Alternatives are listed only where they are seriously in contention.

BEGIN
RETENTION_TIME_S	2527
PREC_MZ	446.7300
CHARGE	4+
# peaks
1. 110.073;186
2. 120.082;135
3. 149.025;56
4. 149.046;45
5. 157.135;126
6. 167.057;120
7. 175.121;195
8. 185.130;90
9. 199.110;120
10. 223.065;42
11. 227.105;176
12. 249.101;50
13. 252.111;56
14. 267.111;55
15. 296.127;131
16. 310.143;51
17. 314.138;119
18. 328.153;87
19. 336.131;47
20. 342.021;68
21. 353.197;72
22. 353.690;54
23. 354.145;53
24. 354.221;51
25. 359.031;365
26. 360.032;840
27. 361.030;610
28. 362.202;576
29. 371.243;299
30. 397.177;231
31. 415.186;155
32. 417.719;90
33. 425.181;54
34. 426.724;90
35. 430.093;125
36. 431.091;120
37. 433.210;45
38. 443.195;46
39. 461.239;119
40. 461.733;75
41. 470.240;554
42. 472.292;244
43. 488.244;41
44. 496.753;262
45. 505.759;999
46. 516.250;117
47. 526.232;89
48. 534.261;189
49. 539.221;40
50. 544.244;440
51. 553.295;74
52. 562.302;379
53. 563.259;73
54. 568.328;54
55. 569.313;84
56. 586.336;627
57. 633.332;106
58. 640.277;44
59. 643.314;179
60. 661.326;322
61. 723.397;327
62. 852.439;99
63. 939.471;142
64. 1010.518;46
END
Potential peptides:
1. TPESFVLASEHNTPVR (confidence 0.90)
Modifications: none
Theoretical neutral mass: 1782.8901 Da
Intensity explained: 73%
Bond coverage: 12 of 15
Protein's organism: Homo sapiens
Precursor neutral mass: 1782.891 Da
Order not fixed by the main ion series: T1-P2, F5-V6, P14-V15
Annotated peaks: 110.07 immonium H | 120.08 immonium F | 157.14 LA-28 internal | 175.12 y1 | 185.13 LA internal | 199.11 b2 | 227.11 PE internal | 249.10 EH-18 internal | 252.11 HN internal | 267.11 EH internal | 296.13 PES-18 internal | 310.14 b3-18 | 314.14 PES internal | 328.15 b3 | 336.13 SEH-18 internal | 353.20 y6-18(2+) | 353.69 y6-17(2+) | 354.15 SEH internal | 354.22 y3-17 | 362.20 y6(2+) | 371.24 y3 | 397.18 b4-18 | 415.19 b4 | 417.72 y7-18(2+) | 425.18 ASEH internal | 426.72 y7(2+) | 461.24 y8-18(2+) | 470.24 y8(2+) | 472.29 y4 | 496.75 y9-18(2+) | 505.76 y9(2+) | 544.24 b5-18 | 553.30 y10-18(2+) | 562.30 y10(2+) | 568.33 y5-18 | 569.31 y5-17 | 586.34 y5 | 633.33 a6 | 643.31 b6-18 | 661.33 b6 | 723.40 y6 | 852.44 y7 | 939.47 y8 | 1010.52 y9

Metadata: The sample is from Homo sapiens. The protease used was trypsin. Fragmentation: HCD.